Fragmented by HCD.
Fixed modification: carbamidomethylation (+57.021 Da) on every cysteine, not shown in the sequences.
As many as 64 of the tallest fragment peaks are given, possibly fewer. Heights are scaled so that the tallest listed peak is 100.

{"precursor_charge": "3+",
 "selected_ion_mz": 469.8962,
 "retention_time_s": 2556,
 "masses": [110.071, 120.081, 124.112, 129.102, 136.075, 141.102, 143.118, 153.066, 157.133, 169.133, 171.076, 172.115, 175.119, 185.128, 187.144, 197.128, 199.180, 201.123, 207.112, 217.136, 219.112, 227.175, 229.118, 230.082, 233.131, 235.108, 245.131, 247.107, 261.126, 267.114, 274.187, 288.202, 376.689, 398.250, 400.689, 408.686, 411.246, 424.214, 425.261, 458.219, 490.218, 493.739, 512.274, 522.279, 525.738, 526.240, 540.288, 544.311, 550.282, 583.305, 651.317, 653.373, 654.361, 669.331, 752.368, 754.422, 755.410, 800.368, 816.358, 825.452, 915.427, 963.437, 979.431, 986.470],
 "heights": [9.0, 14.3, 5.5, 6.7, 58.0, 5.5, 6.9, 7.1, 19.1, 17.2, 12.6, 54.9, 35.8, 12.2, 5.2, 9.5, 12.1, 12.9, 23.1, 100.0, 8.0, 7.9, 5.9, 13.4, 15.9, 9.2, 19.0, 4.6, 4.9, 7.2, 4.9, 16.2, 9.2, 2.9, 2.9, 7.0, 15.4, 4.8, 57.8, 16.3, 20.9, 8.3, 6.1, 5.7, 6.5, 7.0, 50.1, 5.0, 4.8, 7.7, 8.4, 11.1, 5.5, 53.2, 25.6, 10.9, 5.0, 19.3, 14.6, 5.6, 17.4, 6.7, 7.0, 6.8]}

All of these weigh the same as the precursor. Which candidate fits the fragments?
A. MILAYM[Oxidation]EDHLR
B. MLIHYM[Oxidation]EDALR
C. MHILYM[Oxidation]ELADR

The peptide is MILAYM[Oxidation]EDHLR (A). Matched b and y ions: 11 for A, 4 for B and 1 for C.

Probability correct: 99%
Labelled peaks: 110.071: Imm-H; 136.075: Imm-Y; 157.133: internal-LA-CO; 175.119: y1+; 185.128: internal-LA; 199.180: internal-IL-CO; 207.112: internal-AY-CO; 217.136: a2+; 227.175: internal-IL; 235.108: internal-AY; 245.131: b2+; 288.202: y2+; 376.689: y6-CH4SO++; 408.686: y6++; 411.246: b4-H2O+; 425.261: y3+; 458.219: y7-CH4SO++; 490.218: y7++; 493.739: y8-CH4SO++; 522.279: y4-H2O+; 525.738: y8++; 526.240: y8++ isotope; 540.288: y4+; 651.317: y5-H2O+; 669.331: y5+; 752.368: y6-CH4SO+; 816.358: y6+; 915.427: y7-CH4SO+; 979.431: y7+; 986.470: y8-CH4SO+